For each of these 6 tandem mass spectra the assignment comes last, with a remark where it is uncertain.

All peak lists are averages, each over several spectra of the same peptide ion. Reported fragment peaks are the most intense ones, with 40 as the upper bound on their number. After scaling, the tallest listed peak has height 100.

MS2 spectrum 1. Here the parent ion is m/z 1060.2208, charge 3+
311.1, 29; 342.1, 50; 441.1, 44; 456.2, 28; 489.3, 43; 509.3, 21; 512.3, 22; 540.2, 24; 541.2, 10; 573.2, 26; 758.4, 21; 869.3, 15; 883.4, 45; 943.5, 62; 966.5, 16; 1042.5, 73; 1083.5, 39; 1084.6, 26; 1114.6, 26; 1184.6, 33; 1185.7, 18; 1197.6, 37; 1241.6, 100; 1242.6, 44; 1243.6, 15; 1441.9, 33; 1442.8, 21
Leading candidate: LTDKDPNVTVN[+0.9840]PDEVVSLGAAVQGGVLAGDVK (prob. 55%); LTDKDPN[+0.9840]VTVNPDEVVSLGAAVQGGVLAGDVK (prob. 30%)
Assignments, taking the likeliest candidate:
y5 489.3
b5 573.2
y8 758.4
b16(2+) 869.3
b8 883.4
y10 943.5
b9-H2O 966.5
y11 1042.5
b10 1083.5
b10 isotope 1084.6
y13 1184.6
y13 isotope 1185.7
y14 1241.6
y14 isotope 1242.6
y16 1441.9
y16 isotope 1442.8

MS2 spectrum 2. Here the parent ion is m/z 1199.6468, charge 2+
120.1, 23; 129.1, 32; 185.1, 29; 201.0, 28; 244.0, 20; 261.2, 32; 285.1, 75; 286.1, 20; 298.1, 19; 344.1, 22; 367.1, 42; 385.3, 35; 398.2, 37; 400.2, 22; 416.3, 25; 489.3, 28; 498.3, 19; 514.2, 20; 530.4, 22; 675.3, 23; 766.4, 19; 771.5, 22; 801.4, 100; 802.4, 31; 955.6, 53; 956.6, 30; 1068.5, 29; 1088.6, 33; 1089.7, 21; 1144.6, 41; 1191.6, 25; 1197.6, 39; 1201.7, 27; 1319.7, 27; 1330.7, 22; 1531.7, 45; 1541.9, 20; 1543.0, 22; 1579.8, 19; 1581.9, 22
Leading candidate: LFLDISEHLELSSLPSSNGVLK (prob. 90%)
Assignments:
F immonium 120.1
y1-H2O 129.1
b2 261.2
y4 416.3
b4 489.3
y5 530.4
y8 801.4
y8 isotope 802.4
b8 or y18(2+) 955.6
b9 1068.5
y11 1088.6
y11 isotope 1089.7
b10 1197.6
y12 1201.7
y13 1330.7
b14-H2O 1579.8

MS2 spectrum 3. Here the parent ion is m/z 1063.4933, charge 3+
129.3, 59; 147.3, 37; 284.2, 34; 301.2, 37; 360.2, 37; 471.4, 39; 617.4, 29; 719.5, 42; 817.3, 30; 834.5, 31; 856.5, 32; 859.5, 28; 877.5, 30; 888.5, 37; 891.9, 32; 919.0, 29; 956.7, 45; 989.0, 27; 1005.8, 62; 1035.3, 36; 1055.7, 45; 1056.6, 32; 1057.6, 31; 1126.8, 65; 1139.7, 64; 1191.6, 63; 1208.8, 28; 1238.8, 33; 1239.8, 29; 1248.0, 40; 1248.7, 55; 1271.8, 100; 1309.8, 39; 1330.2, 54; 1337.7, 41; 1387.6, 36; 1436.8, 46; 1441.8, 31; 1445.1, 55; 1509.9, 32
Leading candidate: NGEDDYNEELVEAHHVEGAFVDSLLSTAK (prob. 90%)
Assignments:
y1 147.3
b3-NH3 284.2
b3 301.2
y7 719.5
y8 834.5
y17(2+) 891.9
y19(2+) 1005.8
y21(2+) 1126.8
y22(2+) 1191.6
y12 1208.8
y23(2+) 1248.0
y13 1337.7
y25(2+) 1387.6
y14 1436.8
y26(2+) 1445.1

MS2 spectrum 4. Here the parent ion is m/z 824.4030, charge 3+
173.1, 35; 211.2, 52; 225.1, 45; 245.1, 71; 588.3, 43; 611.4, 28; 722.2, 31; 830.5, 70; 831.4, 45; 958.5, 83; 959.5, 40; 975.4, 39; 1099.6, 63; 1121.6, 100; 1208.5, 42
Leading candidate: LPM[+15.9949]FGC[+57.0215]NDATQVYKELQEAIK (prob. 90%)
Assignments:
b2 211.2
y5 588.3
b6 722.2
y7 830.5
y7 isotope 831.4
y8 958.5
y8 isotope 959.5
y9 1121.6

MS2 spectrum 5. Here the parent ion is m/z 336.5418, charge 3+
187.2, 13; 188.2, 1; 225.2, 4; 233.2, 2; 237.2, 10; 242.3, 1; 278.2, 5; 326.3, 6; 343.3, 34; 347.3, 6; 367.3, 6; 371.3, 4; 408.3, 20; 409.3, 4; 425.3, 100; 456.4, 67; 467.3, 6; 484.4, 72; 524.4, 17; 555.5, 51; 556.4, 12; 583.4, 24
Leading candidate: LRDVVHLR (prob. 90%)
Assignments:
a2 242.3
b3-H2O 367.3
y3-NH3 or b7-H2O(2+) 408.3
y3 425.3
b4-NH3 467.3
b4 484.4
y4 524.4
b5 583.4

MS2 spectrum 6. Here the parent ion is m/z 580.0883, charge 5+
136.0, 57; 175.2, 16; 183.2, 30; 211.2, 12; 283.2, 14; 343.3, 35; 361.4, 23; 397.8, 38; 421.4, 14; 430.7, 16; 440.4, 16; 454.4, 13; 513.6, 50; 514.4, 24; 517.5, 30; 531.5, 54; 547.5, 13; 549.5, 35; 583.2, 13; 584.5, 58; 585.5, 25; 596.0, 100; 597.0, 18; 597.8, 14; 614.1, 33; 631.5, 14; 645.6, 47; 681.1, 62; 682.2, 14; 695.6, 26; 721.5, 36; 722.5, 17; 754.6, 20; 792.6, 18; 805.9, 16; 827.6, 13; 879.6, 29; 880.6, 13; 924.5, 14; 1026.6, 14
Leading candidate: PLQAGDRGEHEVAFYEAFSAHAAVPAR (prob. 99%)
Assignments:
Y immonium 136.0
y1 175.2
a2 183.2
b2 211.2
y3 343.3
y7(2+) 361.4
y9(2+) 440.4
b10(2+) 531.5
y11(2+) 549.5
y6 584.5
y6 isotope 585.5
b11(2+) 596.0
y12(2+) 614.1
b12(2+) 645.6
b13(2+) 681.1
y13(2+) 695.6
y7 721.5
y7 isotope 722.5
b14(2+) 754.6
y8 792.6
y9 879.6
y9 isotope 880.6
b9 924.5
y10 1026.6

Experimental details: The sample is from Zea mays. Peptides were fragmented with HCD. Low-resolution MS/MS; allow 0.5 m/z on fragment masses.